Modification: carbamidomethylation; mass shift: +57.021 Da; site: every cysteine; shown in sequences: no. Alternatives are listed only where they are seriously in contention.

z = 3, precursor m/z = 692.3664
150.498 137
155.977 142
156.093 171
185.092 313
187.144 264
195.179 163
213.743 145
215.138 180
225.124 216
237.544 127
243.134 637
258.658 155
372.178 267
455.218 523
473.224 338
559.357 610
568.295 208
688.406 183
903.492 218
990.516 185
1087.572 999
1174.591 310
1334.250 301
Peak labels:
y5	559.357
y6 +E	688.406
y8 +TN	903.492
y9 +S	990.516
y10 +P	1087.572
y11 +S	1174.591
b2 +[+42.0106]-SL	243.134
b3 +E	372.178
b4 +T	473.224
b2-H2O	225.124
b4-H2O	455.218
b5-H2O	568.295
a2	215.138
internal SP	185.092
Shortlist:
* [+42.0106]-SLETLTTISPSTNEGILTR	99%
Formula: C88H151N23O34 | Monoisotopic mass: 2074.0794 Da | Matched intensity: 76% | Cleavages seen: 9 of 18 | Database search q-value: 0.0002 | Neutral mass: 2074.077 Da

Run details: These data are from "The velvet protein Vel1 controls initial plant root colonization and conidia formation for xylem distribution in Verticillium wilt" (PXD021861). The sample material stems from Verticillium dahliae JR2. Recorded for this sample: strain: JR2; material: mycelium; medium: potato dextrose medium; time: 72 h growth; extract: GFP-Trap affinity pull-down. Proteolytic enzyme: trypsin. The data come from Q Exactive HF. Peaks come from MaxQuant's processed lists, in which most multiply charged fragments are given as 1+.